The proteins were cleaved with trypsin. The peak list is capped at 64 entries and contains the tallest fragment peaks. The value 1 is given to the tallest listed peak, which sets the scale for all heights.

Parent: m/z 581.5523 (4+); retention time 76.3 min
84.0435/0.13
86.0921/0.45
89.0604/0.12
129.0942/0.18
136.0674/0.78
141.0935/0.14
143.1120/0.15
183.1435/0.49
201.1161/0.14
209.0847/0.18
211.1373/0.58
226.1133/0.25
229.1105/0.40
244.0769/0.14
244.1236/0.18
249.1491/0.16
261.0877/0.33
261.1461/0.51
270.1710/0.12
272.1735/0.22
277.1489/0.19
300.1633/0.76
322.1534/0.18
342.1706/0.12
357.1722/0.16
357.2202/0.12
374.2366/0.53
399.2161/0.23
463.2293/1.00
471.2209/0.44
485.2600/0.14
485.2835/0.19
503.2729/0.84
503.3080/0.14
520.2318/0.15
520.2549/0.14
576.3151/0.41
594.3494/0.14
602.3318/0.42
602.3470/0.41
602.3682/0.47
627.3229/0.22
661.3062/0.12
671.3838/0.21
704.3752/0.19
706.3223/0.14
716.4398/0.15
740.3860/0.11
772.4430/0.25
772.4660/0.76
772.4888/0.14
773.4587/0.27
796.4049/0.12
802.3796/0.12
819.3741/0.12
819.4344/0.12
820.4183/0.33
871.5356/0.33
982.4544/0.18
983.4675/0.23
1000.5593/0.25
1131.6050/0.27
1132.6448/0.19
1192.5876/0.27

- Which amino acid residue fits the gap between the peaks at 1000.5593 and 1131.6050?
  They sit 131.0457 apart, and that matches methionine (M) (residue mass 131.0405).

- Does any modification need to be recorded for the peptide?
  No modifications to list.

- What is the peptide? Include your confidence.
  IWYLQDYPLMEVGIVELNK
Certainty: firm

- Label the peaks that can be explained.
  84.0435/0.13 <imm. E-H2O>
86.0921/0.45 <unknown>
89.0604/0.12 <unknown>
129.0942/0.18 <unknown>
136.0674/0.78 <unknown>
141.0935/0.14 <unknown>
143.1120/0.15 <unknown>
183.1435/0.49 <unknown>
201.1161/0.14 <unknown>
209.0847/0.18 <unknown>
211.1373/0.58 <unknown>
226.1133/0.25 <unknown>
229.1105/0.40 <unknown>
244.0769/0.14 <unknown>
244.1236/0.18 <y2-NH3>
249.1491/0.16 <unknown>
261.0877/0.33 <unknown>
261.1461/0.51 <unknown>
270.1710/0.12 <unknown>
272.1735/0.22 <a2>
277.1489/0.19 <unknown>
300.1633/0.76 <b2>
322.1534/0.18 <unknown>
342.1706/0.12 <unknown>
357.1722/0.16 <int LQD>
357.2202/0.12 <y3-NH3>
374.2366/0.53 <y3>
399.2161/0.23 <unknown>
463.2293/1.00 <b3>
471.2209/0.44 <int PLME>
485.2600/0.14 <y4-H2O>
485.2835/0.19 <unknown>
503.2729/0.84 <y4>
503.3080/0.14 <unknown>
520.2318/0.15 <unknown>
520.2549/0.14 <unknown>
576.3151/0.41 <b4>
594.3494/0.14 <unknown>
602.3318/0.42 <unknown>
602.3470/0.41 <y5>
602.3682/0.47 <unknown>
627.3229/0.22 <unknown>
661.3062/0.12 <unknown>
671.3838/0.21 <y12^2>
704.3752/0.19 <b5>
706.3223/0.14 <unknown>
716.4398/0.15 <unknown>
740.3860/0.11 <unknown>
772.4430/0.25 <unknown>
772.4660/0.76 <y7>
772.4888/0.14 <unknown>
773.4587/0.27 <unknown>
796.4049/0.12 <unknown>
802.3796/0.12 <b6-NH3>
819.3741/0.12 <unknown>
819.4344/0.12 <unknown>
820.4183/0.33 <unknown>
871.5356/0.33 <y8>
982.4544/0.18 <b7>
983.4675/0.23 <unknown>
1000.5593/0.25 <y9>
1131.6050/0.27 <y10>
1132.6448/0.19 <unknown>
1192.5876/0.27 <b9>

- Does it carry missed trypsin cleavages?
  None present.